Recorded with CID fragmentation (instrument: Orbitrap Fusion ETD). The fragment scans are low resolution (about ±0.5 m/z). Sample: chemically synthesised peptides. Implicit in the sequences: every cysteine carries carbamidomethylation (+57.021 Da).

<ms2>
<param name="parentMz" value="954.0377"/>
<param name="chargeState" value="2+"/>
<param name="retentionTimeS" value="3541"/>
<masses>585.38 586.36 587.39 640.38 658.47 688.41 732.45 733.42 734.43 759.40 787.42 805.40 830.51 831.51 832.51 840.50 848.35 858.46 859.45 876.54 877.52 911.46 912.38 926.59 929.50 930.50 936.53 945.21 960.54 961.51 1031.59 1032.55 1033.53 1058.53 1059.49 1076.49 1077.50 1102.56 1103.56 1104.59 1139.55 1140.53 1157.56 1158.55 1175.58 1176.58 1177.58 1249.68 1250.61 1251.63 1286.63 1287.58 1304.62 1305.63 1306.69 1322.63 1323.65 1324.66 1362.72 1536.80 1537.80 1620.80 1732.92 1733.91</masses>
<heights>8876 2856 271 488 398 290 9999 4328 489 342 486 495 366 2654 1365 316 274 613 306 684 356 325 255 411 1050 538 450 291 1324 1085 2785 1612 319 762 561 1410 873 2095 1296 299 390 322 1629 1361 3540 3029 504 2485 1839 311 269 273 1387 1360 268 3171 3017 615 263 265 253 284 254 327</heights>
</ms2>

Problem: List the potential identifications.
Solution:
1. VSALSSLFAAEVFPTVIR, probability 99%

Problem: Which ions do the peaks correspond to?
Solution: y5 585.38, y6 732.45, y7 831.51, y8 960.54, y9 1031.59, y10 1102.56, y11 1249.68, y12 1362.72, y14 1536.80, b7 658.47, b8 805.40, b9 876.54, b11 1076.49, b12 1175.58, b13 1322.63, b17 1732.92, b7-H2O 640.38, b8-H2O 787.42, b9-H2O 858.46, b10-H2O 929.50, b11-H2O 1058.53, b12-H2O 1157.56, b13-H2O 1304.62, precursor-H2O²⁺ 945.21, y5 isotope 586.36, y6 isotope 733.42, y7 isotope 832.51, b9 isotope 877.52, y9 isotope 1032.55, b11-H2O isotope 1059.49, b11 isotope 1077.50, y10 isotope 1103.56, b12-H2O isotope 1158.55, b12 isotope 1176.58, y11 isotope 1250.61, b13-H2O isotope 1305.63, b13 isotope 1323.65, y14 isotope 1537.80, b17 isotope 1733.91

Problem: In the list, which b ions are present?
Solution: b7, b8, b9, b11, b12, b13 and b17.